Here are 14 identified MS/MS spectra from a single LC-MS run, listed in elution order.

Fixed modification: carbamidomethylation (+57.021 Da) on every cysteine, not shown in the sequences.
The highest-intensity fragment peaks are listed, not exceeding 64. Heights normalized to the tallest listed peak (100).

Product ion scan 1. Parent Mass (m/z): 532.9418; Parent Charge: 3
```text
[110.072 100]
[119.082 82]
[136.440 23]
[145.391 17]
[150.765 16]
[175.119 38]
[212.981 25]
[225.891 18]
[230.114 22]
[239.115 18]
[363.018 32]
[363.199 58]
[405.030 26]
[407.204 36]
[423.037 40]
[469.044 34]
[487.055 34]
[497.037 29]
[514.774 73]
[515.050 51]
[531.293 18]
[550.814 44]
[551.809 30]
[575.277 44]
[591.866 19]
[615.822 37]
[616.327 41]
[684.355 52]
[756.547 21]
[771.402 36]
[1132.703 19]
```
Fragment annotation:
m/z 110.072: immonium H
m/z 175.119: y1
m/z 230.114: b2
m/z 239.115: internal-HT
m/z 363.199: y3
m/z 514.774: y9^2+
m/z 575.277: y5
m/z 615.822: y11^2+
m/z 616.327: y11^2+ isotope
m/z 684.355: y12^2+
m/z 771.402: y7
Leading candidate: TQHTTTRPVPDTSR
Confidence: 99%
Monoisotopic mass: 1595.8016 Da
Cleavages seen: 7 of 13
Neutral mass: 1595.804 Da

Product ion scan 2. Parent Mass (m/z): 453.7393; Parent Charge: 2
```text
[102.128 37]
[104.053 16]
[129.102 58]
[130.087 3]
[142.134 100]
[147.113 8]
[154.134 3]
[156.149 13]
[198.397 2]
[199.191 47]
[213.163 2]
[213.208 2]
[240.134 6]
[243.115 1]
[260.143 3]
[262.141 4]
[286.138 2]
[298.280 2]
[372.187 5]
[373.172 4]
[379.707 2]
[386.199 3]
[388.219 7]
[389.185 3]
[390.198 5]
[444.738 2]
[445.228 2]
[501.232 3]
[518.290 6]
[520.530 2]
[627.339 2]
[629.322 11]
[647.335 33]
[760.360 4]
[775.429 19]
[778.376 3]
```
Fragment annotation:
m/z 104.053: immonium M
m/z 129.102: y1-H2O
m/z 130.087: y1-NH3
m/z 147.113: y1
m/z 243.115: b2-NH3
m/z 260.143: b2
m/z 262.141: y2
m/z 372.187: y3-H2O
m/z 373.172: y3-NH3
m/z 379.707: y6-NH3^2+
m/z 388.219: y6^2+
m/z 389.185: b3
m/z 390.198: y3
m/z 444.738: precursor-H2O^2+
m/z 445.228: precursor-NH3^2+
m/z 501.232: internal-EKQD
m/z 518.290: y4
m/z 629.322: y5-H2O
m/z 647.335: y5
m/z 760.360: b6
m/z 775.429: y6
Leading candidate: MKEKQDK
Confidence: 99%
Monoisotopic mass: 905.4641 Da
Cleavages seen: 6 of 6
Neutral mass: 905.464 Da

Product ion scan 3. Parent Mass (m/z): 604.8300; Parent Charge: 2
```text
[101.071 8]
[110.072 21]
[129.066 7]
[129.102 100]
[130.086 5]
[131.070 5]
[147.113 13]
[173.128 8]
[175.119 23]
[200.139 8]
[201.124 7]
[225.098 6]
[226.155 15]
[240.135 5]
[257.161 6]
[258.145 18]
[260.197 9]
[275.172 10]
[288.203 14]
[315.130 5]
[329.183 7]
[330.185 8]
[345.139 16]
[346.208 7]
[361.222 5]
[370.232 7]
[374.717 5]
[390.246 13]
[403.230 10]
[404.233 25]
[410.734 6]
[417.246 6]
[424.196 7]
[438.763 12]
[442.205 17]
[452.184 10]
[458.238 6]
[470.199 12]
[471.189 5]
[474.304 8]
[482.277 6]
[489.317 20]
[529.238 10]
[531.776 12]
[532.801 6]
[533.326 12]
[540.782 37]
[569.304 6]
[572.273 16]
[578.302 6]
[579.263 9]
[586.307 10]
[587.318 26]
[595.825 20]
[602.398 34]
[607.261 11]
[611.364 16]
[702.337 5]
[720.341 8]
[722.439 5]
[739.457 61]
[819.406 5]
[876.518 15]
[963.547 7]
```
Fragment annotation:
m/z 110.072: immonium H
m/z 129.102: y1-H2O
m/z 130.086: y1-NH3
m/z 147.113: y1
m/z 315.130: b4-H2O
m/z 370.232: y6^2+
m/z 390.246: y3
m/z 438.763: y7^2+
m/z 442.205: a5
m/z 452.184: b5-H2O
m/z 470.199: b5
m/z 482.277: y8^2+
m/z 489.317: y4
m/z 531.776: b10^2+
m/z 532.801: y9^2+
m/z 579.263: a6
m/z 595.825: precursor-H2O^2+
m/z 602.398: y5
m/z 607.261: b6
m/z 702.337: b7-H2O
m/z 720.341: b7
m/z 739.457: y6
m/z 819.406: b8
m/z 876.518: y7
m/z 963.547: y8
Leading candidate: GSTSHHLVSRK
Confidence: 99%
Monoisotopic mass: 1207.6422 Da
Cleavages seen: 8 of 10
Neutral mass: 1207.645 Da

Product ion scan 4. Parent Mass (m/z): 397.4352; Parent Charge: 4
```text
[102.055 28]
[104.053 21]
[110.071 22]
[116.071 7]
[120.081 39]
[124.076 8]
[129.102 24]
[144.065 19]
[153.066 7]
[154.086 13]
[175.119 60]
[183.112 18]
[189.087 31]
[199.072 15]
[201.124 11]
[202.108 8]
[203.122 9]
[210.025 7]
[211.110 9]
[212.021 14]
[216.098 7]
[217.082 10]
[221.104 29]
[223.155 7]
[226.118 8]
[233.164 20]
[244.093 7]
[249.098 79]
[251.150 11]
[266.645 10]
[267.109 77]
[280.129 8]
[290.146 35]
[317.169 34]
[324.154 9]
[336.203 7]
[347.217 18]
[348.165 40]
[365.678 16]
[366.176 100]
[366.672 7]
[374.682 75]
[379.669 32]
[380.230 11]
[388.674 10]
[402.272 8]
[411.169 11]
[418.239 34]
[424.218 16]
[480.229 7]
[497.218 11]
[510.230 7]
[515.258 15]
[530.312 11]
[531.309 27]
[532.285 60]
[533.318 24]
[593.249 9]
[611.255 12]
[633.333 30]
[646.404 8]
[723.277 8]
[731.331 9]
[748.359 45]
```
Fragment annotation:
m/z 102.055: a1
m/z 104.053: immonium M
m/z 110.071: immonium H
m/z 175.119: y1
m/z 189.087: internal-DT-CO
m/z 199.072: internal-DT-H2O
m/z 216.098: internal-TN
m/z 217.082: internal-DT
m/z 244.093: internal-NE
m/z 249.098: b2-H2O
m/z 266.645: y4^2+
m/z 267.109: b2
m/z 290.146: y2
m/z 317.169: y5^2+
m/z 348.165: b3-H2O
m/z 365.678: y6-H2O^2+
m/z 366.176: b3
m/z 374.682: y6^2+
m/z 418.239: y3
m/z 424.218: y7^2+
m/z 480.229: y8-NH3^2+
m/z 497.218: b4
m/z 515.258: y4-NH3
m/z 532.285: y4
m/z 593.249: b5-H2O
m/z 611.255: b5
m/z 633.333: y5
m/z 723.277: b6-NH3
m/z 731.331: y6-NH3
m/z 748.359: y6
Leading candidate: EHVMNEVDTNKDR
Confidence: 99%
Monoisotopic mass: 1585.7155 Da
Cleavages seen: 11 of 12
Neutral mass: 1585.712 Da

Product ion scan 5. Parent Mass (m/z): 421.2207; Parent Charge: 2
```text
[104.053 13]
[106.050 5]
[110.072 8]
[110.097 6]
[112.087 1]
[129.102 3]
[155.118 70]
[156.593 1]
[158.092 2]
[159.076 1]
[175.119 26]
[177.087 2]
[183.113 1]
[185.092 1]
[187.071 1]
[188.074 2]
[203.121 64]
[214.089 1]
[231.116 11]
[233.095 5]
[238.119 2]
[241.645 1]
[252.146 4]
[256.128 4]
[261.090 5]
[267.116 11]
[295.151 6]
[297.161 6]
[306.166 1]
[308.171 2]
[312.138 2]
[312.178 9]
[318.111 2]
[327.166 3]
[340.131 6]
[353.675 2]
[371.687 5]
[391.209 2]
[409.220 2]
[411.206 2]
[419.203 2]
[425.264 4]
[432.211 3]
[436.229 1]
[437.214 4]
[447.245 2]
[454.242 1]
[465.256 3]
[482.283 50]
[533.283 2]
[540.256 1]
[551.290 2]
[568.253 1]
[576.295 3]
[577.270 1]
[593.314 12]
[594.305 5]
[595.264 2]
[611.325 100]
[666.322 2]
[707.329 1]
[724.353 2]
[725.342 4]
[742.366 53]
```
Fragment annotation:
m/z 104.053: immonium M
m/z 110.072: immonium H
m/z 112.087: immonium R-NH3
m/z 158.092: y1-NH3
m/z 159.076: internal-EG-CO
m/z 175.119: y1
m/z 187.071: internal-EG
m/z 203.121: a2
m/z 231.116: b2
m/z 233.095: internal-ME-CO
m/z 241.645: y4^2+
m/z 261.090: internal-ME
m/z 295.151: y2-NH3
m/z 297.161: y5-H2O^2+
m/z 306.166: y5^2+
m/z 308.171: internal-GLH
m/z 312.178: y2
m/z 318.111: internal-MEG
m/z 371.687: y6^2+
m/z 425.264: y3
m/z 437.214: internal-EGLH
m/z 465.256: y4-NH3
m/z 482.283: y4
m/z 593.314: y5-H2O
m/z 611.325: y5
m/z 724.353: y6-H2O
m/z 725.342: y6-NH3
m/z 742.366: y6
Leading candidate: VMEGLHR
Confidence: 99%
Monoisotopic mass: 840.4276 Da
Cleavages seen: 6 of 6
Neutral mass: 840.427 Da

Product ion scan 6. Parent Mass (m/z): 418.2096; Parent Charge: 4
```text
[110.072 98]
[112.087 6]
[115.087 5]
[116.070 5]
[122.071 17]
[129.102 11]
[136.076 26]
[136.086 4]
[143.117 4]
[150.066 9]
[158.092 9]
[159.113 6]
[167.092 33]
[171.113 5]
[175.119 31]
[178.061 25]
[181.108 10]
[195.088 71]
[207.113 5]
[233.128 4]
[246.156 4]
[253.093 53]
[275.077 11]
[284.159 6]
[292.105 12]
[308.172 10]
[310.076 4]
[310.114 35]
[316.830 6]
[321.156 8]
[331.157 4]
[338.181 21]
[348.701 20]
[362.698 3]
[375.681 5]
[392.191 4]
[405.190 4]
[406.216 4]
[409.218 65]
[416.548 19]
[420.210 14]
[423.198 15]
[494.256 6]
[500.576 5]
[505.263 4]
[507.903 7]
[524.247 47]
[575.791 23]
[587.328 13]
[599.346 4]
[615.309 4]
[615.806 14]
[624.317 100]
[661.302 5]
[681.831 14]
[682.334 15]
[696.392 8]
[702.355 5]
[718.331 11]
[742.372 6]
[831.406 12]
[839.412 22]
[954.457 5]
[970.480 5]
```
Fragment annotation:
m/z 110.072: immonium H
m/z 112.087: immonium R-NH3
m/z 136.076: immonium Y
m/z 143.117: a2
m/z 158.092: y1-NH3
m/z 167.092: internal-GH-CO
m/z 171.113: b2
m/z 175.119: y1
m/z 195.088: internal-GH
m/z 253.093: internal-HD
m/z 308.172: b3
m/z 310.114: internal-GHD
m/z 321.156: y2-NH3
m/z 331.157: y5^2+
m/z 338.181: y2
m/z 375.681: y12^4+
m/z 392.191: y3-NH3
m/z 405.190: b4-H2O
m/z 409.218: y3
m/z 416.548: y10^3+
m/z 420.210: b7^2+
m/z 423.198: b4
m/z 494.256: y8^2+
m/z 500.576: y12^3+
m/z 505.263: b9^2+
m/z 524.247: y4
m/z 575.791: y9^2+
m/z 587.328: internal-PYRLG
m/z 615.309: y10-H2O^2+
m/z 615.806: y10-NH3^2+
m/z 624.317: y10^2+
m/z 661.302: y5
m/z 681.831: y11^2+
m/z 682.334: y11^2+ isotope
m/z 718.331: y6
m/z 831.406: y7
m/z 839.412: b7
m/z 970.480: y8-NH3
Leading candidate: LGHDPYRLGHDAYR
Confidence: 99%
Monoisotopic mass: 1668.8121 Da
Cleavages seen: 12 of 13
Neutral mass: 1668.809 Da

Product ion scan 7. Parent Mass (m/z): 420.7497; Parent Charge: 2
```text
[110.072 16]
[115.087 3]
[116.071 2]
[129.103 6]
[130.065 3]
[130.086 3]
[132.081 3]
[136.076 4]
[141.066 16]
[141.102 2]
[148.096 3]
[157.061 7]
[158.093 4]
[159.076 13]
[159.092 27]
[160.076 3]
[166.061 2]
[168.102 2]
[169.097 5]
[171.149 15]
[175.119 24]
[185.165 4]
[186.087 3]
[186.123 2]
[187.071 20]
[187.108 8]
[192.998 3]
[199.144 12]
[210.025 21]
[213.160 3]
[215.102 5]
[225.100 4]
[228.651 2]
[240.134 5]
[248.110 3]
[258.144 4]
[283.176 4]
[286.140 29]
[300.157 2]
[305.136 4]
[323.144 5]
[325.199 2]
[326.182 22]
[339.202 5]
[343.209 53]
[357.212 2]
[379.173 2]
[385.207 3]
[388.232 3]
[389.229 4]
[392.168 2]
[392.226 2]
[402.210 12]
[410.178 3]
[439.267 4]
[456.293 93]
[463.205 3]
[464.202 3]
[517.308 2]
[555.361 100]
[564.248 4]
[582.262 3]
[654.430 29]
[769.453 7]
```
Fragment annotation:
m/z 141.102: internal-PA-CO
m/z 158.093: y1-NH3
m/z 159.076: a2
m/z 169.097: internal-PA
m/z 171.149: internal-VV-CO
m/z 175.119: y1
m/z 185.165: internal-VL-CO
m/z 187.071: b2
m/z 187.108: internal-DV-CO
m/z 199.144: internal-VV
m/z 213.160: internal-VL
m/z 215.102: internal-DV
m/z 228.651: y4^2+
m/z 258.144: a3
m/z 286.140: b3
m/z 325.199: y3-H2O
m/z 326.182: y3-NH3
m/z 343.209: y3
m/z 357.212: a4
m/z 385.207: b4
m/z 439.267: y4-NH3
m/z 456.293: y4
m/z 555.361: y5
m/z 654.430: y6
m/z 769.453: y7
Leading candidate: ADVVLPAR
Confidence: 99%
Monoisotopic mass: 839.4865 Da
Cleavages seen: 6 of 7
Neutral mass: 839.485 Da

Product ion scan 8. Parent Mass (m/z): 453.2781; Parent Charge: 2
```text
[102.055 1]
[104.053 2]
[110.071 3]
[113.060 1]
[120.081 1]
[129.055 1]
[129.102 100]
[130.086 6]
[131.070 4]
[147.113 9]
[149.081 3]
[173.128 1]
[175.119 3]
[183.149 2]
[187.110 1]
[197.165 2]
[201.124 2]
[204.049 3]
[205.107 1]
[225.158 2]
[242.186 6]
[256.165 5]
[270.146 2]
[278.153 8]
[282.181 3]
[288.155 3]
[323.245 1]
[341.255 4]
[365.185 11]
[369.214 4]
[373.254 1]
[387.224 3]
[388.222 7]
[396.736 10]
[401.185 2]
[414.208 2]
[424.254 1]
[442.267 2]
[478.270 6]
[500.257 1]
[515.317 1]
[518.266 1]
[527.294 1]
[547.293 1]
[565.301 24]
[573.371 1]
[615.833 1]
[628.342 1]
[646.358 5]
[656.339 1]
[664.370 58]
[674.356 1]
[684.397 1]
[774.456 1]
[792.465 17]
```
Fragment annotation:
m/z 104.053: immonium M
m/z 129.102: y1-H2O
m/z 130.086: y1-NH3
m/z 147.113: y1
m/z 173.128: internal-SL-CO
m/z 201.124: internal-SL
m/z 225.158: b2-NH3
m/z 242.186: b2
m/z 270.146: internal-SLS-H2O
m/z 278.153: y2
m/z 288.155: internal-SLS
m/z 323.245: b3-H2O
m/z 341.255: b3
m/z 365.185: y3
m/z 387.224: internal-VSLS
m/z 388.222: y7-NH3^2+
m/z 396.736: y7^2+
m/z 478.270: y4
m/z 547.293: y5-H2O
m/z 565.301: y5
m/z 646.358: y6-H2O
m/z 664.370: y6
m/z 774.456: y7-H2O
m/z 792.465: y7
Leading candidate: IKVSLSMK
Confidence: 99%
Monoisotopic mass: 904.5416 Da
Cleavages seen: 7 of 7
Neutral mass: 904.542 Da

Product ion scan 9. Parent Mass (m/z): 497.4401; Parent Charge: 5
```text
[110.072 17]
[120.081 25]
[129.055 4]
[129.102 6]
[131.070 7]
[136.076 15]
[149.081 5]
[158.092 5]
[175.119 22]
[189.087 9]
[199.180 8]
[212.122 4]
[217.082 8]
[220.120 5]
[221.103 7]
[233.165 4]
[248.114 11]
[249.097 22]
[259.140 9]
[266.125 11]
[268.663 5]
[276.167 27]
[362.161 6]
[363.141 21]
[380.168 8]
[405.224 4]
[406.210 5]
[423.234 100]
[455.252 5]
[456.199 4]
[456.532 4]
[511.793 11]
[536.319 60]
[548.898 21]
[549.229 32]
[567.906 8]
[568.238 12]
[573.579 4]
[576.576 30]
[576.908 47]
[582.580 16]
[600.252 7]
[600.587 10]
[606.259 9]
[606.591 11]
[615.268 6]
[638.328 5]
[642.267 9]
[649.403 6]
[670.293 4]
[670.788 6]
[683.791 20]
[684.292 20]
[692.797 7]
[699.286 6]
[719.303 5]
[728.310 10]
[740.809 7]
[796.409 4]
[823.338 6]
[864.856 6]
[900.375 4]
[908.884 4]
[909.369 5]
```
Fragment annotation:
m/z 110.072: immonium H
m/z 120.081: immonium F
m/z 136.076: immonium Y
m/z 158.092: y1-NH3
m/z 175.119: y1
m/z 189.087: internal-DT-CO
m/z 212.122: y3^2+
m/z 217.082: internal-DT
m/z 248.114: b2-H2O
m/z 249.097: b2-NH3
m/z 259.140: y2-NH3
m/z 266.125: b2
m/z 268.663: y4^2+
m/z 276.167: y2
m/z 362.161: b3-H2O
m/z 363.141: b3-NH3
m/z 380.168: b3
m/z 405.224: y3-H2O
m/z 406.210: y3-NH3
m/z 423.234: y3
m/z 536.319: y4
m/z 615.268: b11-H2O^2+
m/z 649.403: y5
m/z 683.791: b12-H2O^2+
m/z 684.292: b12-NH3^2+
m/z 692.797: b12^2+
m/z 823.338: b14-NH3^2+
m/z 908.884: b16-H2O^2+
m/z 909.369: b16-NH3^2+
Leading candidate: QHNPPSDRDAEHYDTAILFTR
Confidence: 90%
Monoisotopic mass: 2482.1625 Da
Cleavages seen: 8 of 20
Neutral mass: 2482.164 Da

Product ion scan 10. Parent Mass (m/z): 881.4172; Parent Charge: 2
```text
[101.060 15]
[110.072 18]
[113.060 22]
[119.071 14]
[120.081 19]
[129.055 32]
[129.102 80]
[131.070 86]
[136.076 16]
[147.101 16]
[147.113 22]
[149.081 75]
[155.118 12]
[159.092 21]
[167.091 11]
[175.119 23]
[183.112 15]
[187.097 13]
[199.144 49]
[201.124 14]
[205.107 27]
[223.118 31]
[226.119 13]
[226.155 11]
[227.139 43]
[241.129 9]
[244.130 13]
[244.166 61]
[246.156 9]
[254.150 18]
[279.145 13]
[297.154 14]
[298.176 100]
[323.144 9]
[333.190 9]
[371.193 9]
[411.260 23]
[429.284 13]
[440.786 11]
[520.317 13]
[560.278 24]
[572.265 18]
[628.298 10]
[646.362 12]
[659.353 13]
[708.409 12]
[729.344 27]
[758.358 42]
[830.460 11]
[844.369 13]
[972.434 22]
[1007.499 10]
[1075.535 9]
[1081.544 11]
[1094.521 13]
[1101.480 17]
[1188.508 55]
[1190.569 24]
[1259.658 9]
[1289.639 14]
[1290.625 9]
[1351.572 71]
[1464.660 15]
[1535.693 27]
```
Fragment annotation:
m/z 120.081: immonium F
m/z 129.102: y1-H2O
m/z 147.113: y1
m/z 226.155: y2-H2O
m/z 227.139: y2-NH3
m/z 244.166: y2
m/z 572.265: b5
m/z 1075.535: y9
m/z 1190.569: y10
m/z 1289.639: y11
Leading candidate: DNDKVDAQEENFLPK
Confidence: 90%
Monoisotopic mass: 1760.8217 Da
Cleavages seen: 5 of 14
Neutral mass: 1760.820 Da

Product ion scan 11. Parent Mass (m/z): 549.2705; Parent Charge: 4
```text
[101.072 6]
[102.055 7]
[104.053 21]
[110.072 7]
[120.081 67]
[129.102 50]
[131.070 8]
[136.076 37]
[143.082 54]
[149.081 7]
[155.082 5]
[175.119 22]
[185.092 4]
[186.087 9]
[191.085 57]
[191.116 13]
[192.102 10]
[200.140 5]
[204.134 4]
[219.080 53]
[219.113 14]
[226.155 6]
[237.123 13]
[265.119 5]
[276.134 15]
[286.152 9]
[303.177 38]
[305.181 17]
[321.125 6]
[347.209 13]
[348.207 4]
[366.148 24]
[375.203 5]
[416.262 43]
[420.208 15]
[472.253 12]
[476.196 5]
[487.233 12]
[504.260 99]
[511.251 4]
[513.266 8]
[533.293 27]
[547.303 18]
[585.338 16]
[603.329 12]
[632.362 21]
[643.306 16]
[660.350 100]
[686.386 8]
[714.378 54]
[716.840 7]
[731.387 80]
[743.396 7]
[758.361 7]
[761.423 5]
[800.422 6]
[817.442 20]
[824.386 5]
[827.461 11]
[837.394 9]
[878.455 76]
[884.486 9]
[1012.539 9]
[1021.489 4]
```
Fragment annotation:
m/z 101.072: immonium Q
m/z 102.055: immonium E
m/z 104.053: immonium M
m/z 110.072: immonium H
m/z 120.081: immonium F
m/z 136.076: immonium Y
m/z 175.119: y1
m/z 237.123: a2
m/z 265.119: b2
m/z 286.152: y2-NH3
m/z 303.177: y2
m/z 416.262: y3
m/z 487.233: internal-NMLQ
m/z 504.260: b9-H2O^2+
m/z 513.266: b9^2+
m/z 547.303: y4
m/z 643.306: b11^2+
m/z 716.840: b12^2+
m/z 758.361: b7-NH3
m/z 824.386: b14^2+
Leading candidate: YTGPMKPIHMEFTNMLQR
Confidence: 90%
Monoisotopic mass: 2193.0533 Da
Cleavages seen: 8 of 17
Neutral mass: 2193.053 Da
Probably mixed in: SREVLELGQVLDTGK, charge 3, m/z 548.64; its peaks: y2 204.134, y3 305.181, y4 420.208, b4 472.253, y5 533.293, b5 585.338, y6 632.362, b6 714.378, y8 817.442, b7 827.461, b8 884.486, b9 1012.539

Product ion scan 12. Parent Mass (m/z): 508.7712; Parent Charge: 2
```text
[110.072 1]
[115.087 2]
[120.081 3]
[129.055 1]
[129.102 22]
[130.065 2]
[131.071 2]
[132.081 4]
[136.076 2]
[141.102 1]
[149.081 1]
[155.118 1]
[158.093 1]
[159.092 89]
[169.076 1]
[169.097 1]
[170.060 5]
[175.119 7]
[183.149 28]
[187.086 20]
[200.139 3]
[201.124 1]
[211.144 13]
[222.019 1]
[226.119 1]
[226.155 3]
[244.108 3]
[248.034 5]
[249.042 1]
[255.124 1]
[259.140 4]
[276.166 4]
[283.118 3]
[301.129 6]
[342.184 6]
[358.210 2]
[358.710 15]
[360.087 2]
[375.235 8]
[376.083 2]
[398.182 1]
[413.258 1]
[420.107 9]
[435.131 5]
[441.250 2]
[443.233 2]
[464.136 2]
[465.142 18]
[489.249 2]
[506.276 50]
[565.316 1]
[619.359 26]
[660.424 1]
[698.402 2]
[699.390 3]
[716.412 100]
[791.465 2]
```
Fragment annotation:
m/z 158.093: y1-NH3
m/z 159.092: immonium W
m/z 175.119: y1
m/z 183.149: internal-PI-CO
m/z 201.124: internal-VT
m/z 211.144: internal-PI
m/z 244.108: internal-GW
m/z 259.140: y2-NH3
m/z 276.166: y2
m/z 283.118: b3-H2O
m/z 301.129: b3
m/z 342.184: internal-PIM
m/z 358.210: y3-NH3
m/z 358.710: y6^2+
m/z 375.235: y3
m/z 398.182: b4
m/z 441.250: internal-PIMV
m/z 443.233: y7-NH3^2+
m/z 489.249: y4-NH3
m/z 506.276: y4
m/z 619.359: y5
m/z 698.402: y6-H2O
m/z 699.390: y6-NH3
m/z 716.412: y6
Leading candidate: GGWPIMVTR
Confidence: 99%
Monoisotopic mass: 1015.5273 Da
Cleavages seen: 6 of 8
Neutral mass: 1015.528 Da

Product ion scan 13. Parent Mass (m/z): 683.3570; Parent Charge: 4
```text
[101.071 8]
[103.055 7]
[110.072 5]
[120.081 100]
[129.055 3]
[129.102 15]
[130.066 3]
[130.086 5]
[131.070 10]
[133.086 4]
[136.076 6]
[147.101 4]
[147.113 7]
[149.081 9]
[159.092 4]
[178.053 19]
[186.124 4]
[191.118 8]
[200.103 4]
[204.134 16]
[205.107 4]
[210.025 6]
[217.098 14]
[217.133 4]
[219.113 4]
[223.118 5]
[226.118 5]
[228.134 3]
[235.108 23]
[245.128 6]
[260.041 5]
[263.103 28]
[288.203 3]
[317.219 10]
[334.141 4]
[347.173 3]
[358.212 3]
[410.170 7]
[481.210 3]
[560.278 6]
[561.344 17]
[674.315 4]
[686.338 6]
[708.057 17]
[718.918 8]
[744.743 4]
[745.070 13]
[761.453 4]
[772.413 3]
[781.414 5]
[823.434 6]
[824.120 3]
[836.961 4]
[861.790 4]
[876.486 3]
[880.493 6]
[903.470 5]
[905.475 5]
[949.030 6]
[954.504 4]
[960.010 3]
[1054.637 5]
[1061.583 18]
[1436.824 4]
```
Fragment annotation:
m/z 101.071: immonium Q
m/z 110.072: immonium H
m/z 120.081: immonium F
m/z 129.102: y1-H2O
m/z 130.086: y1-NH3
m/z 147.113: y1
m/z 186.124: y2-H2O
m/z 191.118: internal-FA-CO
m/z 200.103: internal-AQ
m/z 204.134: y2
m/z 217.133: internal-PF-CO
m/z 219.113: internal-FA
m/z 226.118: internal-QP
m/z 235.108: a2
m/z 245.128: internal-PF
m/z 263.103: b2
m/z 317.219: y3
m/z 334.141: internal-DFA
m/z 347.173: internal-FAQ
m/z 358.212: internal-LPF
m/z 410.170: b3
m/z 481.210: b4
m/z 561.344: y5
m/z 686.338: b18^3+
m/z 708.057: y19^3+
m/z 718.918: y13^2+
m/z 761.453: y7
m/z 823.434: y22^3+
m/z 861.790: y23^3+
m/z 880.493: y16^2+
m/z 949.030: y17^2+
m/z 1054.637: y10
m/z 1061.583: y19^2+
m/z 1436.824: y13
Leading candidate: FDFAQPQHSHVPREPPVSLPFLGK
Confidence: 99%
Monoisotopic mass: 2729.4078 Da
Cleavages seen: 15 of 23
Neutral mass: 2729.399 Da

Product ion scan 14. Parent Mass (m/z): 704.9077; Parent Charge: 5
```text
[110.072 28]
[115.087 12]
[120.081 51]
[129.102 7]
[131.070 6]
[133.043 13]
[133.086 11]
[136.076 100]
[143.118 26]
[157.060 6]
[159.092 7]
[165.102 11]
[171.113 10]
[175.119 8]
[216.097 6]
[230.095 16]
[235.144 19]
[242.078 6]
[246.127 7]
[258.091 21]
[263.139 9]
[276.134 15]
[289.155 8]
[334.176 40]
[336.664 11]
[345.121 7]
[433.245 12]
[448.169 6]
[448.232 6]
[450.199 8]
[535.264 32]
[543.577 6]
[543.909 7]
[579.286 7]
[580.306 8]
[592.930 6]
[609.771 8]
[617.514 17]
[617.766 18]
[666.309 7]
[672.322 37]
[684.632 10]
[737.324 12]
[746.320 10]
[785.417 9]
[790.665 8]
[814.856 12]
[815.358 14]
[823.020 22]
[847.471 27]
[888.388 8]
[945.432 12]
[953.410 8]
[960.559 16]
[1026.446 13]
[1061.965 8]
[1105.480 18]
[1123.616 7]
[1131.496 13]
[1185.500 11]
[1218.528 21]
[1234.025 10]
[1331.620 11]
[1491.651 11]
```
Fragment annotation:
m/z 110.072: immonium H
m/z 120.081: immonium F
m/z 133.043: immonium C(cam)
m/z 136.076: immonium Y
m/z 143.118: a2
m/z 159.092: immonium W
m/z 171.113: b2
m/z 175.119: y1
m/z 230.095: internal-PC-CO
m/z 235.144: internal-YV-CO
m/z 258.091: internal-PC
m/z 263.139: internal-YV
m/z 276.134: internal-FQ
m/z 334.176: b3
m/z 336.664: y5^2+
m/z 345.121: internal-SPC
m/z 433.245: b4
m/z 448.232: y3
m/z 535.264: y4
m/z 543.577: y13^3+
m/z 543.909: y13^3+ isotope
m/z 580.306: b5
m/z 609.771: y10^2+
m/z 666.309: y11^2+
m/z 672.322: y5
m/z 684.632: y16^3+
m/z 737.324: y18^3+
m/z 746.320: y12^2+
m/z 785.417: y6
m/z 790.665: y19^3+
m/z 814.856: y13^2+
m/z 815.358: y13^2+ isotope
m/z 823.020: y20^3+
m/z 888.388: y14^2+
m/z 945.432: y7
m/z 1026.446: y16^2+
m/z 1061.965: y17^2+
m/z 1105.480: y18^2+
m/z 1131.496: y9
m/z 1185.500: y19^2+
m/z 1218.528: y10
m/z 1234.025: y20^2+
m/z 1331.620: y11
m/z 1491.651: y12
Leading candidate: GLYVFQGDSSPCSAFEFHCLSGECIHSSWR
Confidence: 99%
Monoisotopic mass: 3519.5071 Da
Cleavages seen: 21 of 29
Neutral mass: 3519.502 Da

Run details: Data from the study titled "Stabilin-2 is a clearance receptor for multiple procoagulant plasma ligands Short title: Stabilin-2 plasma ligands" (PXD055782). Sample source (organism): Homo sapiens. Conditions of this sample: material: cultured cells incubated with human plasma; treatment: human plasma and biotin (TurboID proximity labeling); extract: streptavidin pull-down of biotinylated proteins. Protease for the digest: trypsin. Mass spectrometer: Q Exactive. Fragmentation method: HCD.